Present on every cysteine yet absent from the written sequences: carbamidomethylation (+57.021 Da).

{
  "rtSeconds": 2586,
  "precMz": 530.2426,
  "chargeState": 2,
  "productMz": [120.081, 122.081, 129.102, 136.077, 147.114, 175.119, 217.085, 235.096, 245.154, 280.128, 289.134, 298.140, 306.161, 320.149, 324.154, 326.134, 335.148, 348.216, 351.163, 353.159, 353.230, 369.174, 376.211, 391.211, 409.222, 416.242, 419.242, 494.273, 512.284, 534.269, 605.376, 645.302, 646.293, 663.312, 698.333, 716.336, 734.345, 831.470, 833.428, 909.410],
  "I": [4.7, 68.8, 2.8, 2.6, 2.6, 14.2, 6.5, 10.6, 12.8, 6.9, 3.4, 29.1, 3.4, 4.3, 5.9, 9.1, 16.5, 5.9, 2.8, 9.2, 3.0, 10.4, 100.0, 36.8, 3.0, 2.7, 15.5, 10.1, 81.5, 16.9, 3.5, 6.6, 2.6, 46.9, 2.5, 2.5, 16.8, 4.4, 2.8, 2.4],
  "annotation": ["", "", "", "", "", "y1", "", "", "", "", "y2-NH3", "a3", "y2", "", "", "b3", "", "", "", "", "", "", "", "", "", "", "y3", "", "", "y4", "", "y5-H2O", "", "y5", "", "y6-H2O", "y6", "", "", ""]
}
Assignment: DN(-17.03)LAEDIMR - favoured
Observed mass: 1058.471 Da

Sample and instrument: The sample under study is from Homo sapiens. The sample: material: laser-microdissected glomeruli (FFPE kidney biopsy). The digestion used trypsin.